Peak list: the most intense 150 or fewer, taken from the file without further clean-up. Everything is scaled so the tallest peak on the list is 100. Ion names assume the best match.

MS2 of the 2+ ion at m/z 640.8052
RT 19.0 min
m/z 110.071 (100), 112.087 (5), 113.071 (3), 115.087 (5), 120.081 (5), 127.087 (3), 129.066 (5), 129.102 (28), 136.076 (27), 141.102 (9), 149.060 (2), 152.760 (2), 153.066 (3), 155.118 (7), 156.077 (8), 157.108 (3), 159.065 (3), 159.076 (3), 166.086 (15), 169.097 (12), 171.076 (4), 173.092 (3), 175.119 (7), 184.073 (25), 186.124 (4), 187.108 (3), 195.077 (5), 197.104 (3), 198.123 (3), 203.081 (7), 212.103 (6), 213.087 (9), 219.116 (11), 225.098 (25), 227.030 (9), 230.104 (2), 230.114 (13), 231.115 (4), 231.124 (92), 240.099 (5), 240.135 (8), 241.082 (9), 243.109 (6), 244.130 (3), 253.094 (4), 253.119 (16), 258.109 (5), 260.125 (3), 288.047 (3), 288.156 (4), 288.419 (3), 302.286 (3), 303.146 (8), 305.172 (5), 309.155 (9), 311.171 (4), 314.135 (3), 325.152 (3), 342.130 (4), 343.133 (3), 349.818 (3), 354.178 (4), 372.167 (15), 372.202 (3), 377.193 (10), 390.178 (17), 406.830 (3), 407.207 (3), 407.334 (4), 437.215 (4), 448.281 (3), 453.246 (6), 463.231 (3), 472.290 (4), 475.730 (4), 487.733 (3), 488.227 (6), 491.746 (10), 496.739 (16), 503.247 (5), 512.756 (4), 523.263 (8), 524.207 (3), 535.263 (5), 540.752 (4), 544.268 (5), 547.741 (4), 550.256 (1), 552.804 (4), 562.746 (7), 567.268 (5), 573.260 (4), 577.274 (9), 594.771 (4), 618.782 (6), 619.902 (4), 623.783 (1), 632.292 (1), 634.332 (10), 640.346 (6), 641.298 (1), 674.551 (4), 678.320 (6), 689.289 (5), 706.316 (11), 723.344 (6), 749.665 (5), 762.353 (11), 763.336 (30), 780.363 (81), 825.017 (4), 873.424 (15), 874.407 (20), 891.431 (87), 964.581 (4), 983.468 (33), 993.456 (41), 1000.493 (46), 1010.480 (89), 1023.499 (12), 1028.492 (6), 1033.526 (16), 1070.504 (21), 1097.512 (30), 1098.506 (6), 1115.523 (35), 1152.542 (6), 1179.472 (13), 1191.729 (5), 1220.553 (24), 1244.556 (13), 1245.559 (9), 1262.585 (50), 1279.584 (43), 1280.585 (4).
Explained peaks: 166.086 is y1 +F | 253.119 is y2 +S | 390.178 is y3 +H | 1023.499 is y8 | 1152.542 is y9 +E | 258.109 is b2 +QE | 577.274 is b4 +YR | 706.316 is b5 +E | 763.336 is b6 +G | 891.431 is b7 +K | 1028.492 is b8 +H | 1115.523 is b9 +S | 372.167 is y3-H2O | 503.247 is y8-H2O++ | 240.099 is b2-H2O | 241.082 is b2-NH3 | 689.289 is b5-NH3 | 873.424 is b7-H2O | 874.407 is b7-NH3 | 437.215 is b7-H2O++ | 1010.480 is b8-H2O | 1097.512 is b9-H2O | 230.114 is a2 | 678.320 is a5 | 1000.493 is a8 | 632.292 is precursor-NH3++ | 110.071 is Imm-H | 112.087 is Imm-R-NH3 | 120.081 is Imm-F | 136.076 is Imm-Y | 231.115 is a2 isotope
Proposed peptide: QEYREGKHSF
Match probability: 0.99
Calculated monoisotopic mass: 1279.5945 Da
Intensity explained: 41%
Bonds covered: 8 of 9
Precursor neutral mass: 1279.596 Da

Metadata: Species sampled: Homo sapiens. Conditions of this sample: material: lung tumor tissue; clinical group: non-small cell lung carcinoma; extract: MHC class I immunoprecipitation (W6/32), eluted peptides. A protease was not used on the sample before the peptides were measured. Spectra from orbitrap.